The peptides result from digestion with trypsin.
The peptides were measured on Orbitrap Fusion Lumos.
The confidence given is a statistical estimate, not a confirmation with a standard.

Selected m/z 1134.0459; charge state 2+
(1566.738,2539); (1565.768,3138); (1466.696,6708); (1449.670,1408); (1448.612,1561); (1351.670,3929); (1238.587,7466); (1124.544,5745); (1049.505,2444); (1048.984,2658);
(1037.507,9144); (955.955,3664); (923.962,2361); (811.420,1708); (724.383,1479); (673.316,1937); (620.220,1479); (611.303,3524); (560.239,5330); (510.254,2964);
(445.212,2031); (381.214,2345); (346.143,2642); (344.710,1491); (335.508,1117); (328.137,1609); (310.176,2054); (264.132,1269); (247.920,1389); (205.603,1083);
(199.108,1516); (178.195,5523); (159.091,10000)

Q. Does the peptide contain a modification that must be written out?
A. Yes. Mods: oxidation on M6.

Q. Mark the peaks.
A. y2 (310.176); y3 (381.214); y4 (510.254); y5 (611.303); y6 (724.383); y7 (811.420); y9 (1037.507); y10 (1124.544); y11 (1238.587); y12 (1351.670); y13 (1466.696); y14 (1565.768); y17^2 (955.955); y18^2 (1048.984); y13-17 (1449.670); int. PT (199.108); int. PTM(+15.99) (346.143); int. PTM(+15.99)V (445.212); int. PTM(+15.99)VD (560.239); int. PTM(+15.99)VDI (673.316); W immonium (159.091)

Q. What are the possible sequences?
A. AVWPTM(+15.99)VDINSPESLTEAYK [high]; AVWP(+15.99)TMVDINSPESLTEAYK [very low]

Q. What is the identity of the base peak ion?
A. Ion: W immonium. m/z: 159.091. Corresponds to the immonium ion of tryptophan.